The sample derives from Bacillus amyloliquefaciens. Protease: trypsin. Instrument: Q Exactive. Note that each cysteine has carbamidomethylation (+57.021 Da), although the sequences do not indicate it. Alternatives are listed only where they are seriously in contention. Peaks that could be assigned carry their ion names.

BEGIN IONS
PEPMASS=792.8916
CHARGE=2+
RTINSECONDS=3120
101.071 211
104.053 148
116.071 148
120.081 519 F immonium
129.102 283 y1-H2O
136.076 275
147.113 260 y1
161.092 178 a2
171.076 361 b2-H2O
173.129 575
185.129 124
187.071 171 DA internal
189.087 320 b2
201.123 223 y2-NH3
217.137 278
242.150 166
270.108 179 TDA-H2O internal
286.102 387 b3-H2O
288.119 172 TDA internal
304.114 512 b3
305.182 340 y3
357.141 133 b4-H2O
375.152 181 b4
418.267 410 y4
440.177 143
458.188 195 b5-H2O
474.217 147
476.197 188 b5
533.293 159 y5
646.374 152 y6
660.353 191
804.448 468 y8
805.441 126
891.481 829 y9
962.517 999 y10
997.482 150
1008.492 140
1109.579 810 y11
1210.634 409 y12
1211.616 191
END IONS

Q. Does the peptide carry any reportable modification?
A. None to report.

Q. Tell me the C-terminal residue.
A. Lysine [K].

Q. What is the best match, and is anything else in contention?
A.
- STDATFASGTLDLSAK: firm

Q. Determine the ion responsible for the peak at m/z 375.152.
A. You are looking at b4 at m/z 375.152, which corresponds to the first 4 residues (STDA), charge 1+.

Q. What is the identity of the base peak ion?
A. Ion: y10. m/z: 962.517. Corresponds to the last 10 residues (ASGTLDLSAK), charge 1+.

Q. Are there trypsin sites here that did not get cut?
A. No.

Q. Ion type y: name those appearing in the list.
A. y1, y3, y4, y5, y6, y8, y9, y10, y11 and y12.